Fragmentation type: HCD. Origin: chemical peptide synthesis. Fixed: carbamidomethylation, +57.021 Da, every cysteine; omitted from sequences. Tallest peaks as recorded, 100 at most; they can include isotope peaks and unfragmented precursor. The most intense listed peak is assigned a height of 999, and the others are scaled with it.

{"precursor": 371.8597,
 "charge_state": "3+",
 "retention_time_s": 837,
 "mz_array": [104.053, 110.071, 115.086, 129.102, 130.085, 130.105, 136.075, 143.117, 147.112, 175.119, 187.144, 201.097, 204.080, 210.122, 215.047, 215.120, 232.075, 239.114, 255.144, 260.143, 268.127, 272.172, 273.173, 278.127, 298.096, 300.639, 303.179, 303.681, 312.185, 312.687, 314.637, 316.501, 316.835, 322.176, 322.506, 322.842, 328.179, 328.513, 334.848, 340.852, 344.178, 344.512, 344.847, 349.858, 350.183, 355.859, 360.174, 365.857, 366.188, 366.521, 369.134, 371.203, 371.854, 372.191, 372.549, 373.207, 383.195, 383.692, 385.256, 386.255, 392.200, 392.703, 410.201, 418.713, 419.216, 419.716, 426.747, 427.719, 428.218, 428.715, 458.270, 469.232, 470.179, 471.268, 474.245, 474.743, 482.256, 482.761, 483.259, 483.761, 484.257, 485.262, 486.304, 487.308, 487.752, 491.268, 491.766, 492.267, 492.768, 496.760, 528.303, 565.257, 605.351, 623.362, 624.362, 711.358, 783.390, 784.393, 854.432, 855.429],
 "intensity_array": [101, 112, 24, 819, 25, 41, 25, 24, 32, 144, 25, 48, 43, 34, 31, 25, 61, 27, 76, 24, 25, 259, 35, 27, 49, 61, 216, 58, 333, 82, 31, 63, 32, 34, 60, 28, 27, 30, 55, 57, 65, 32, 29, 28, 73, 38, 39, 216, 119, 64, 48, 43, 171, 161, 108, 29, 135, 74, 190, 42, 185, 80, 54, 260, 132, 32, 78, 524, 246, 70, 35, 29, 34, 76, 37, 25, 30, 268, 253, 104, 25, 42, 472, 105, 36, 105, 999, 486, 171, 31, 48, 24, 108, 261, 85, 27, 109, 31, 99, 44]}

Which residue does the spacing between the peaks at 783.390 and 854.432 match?
Difference 71.042, in line with alanine (A) (residue mass 71.037).

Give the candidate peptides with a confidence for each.
1) MKACHTLPR - 99%

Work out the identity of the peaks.
104.053 is immonium M | 110.071 is immonium H | 175.119 is y1 | 204.080 is int. AC-CO | 232.075 is int. AC | 239.114 is int. HT | 255.144 is y2-NH3 | 260.143 is b2 | 272.172 is y2 | 273.173 is y2 13C | 298.096 is int. CH | 312.185 is y5++ | 312.687 is y5++ 13C | 314.637 is b5++ | 328.179 is y8+++ | 328.513 is y8+++ 13C | 365.857 is prec-H2O+++ | 366.188 is prec-H2O+++ 13C | 366.521 is prec-H2O+++ 13C2 | 369.134 is int. ACH | 383.195 is y6-H2O++ | 385.256 is y3 | 386.255 is y3 13C | 392.200 is y6++ | 392.703 is y6++ 13C | 418.713 is y7-H2O++ | 419.216 is y7-H2O++ 13C | 419.716 is y7-H2O++ 13C2 | 427.719 is y7++ | 428.218 is y7++ 13C | 470.179 is int. ACHT | 482.761 is y8-H2O++ | 483.259 is y8-H2O++ 13C | 483.761 is y8-H2O++ 13C2 | 486.304 is y4 | 487.308 is y4 13C | 491.766 is y8++ | 492.267 is y8++ 13C | 492.768 is y8++ 13C2 | 605.351 is y5-H2O | 623.362 is y5 | 624.362 is y5 13C | 783.390 is y6 | 784.393 is y6 13C | 854.432 is y7 | 855.429 is y7 13C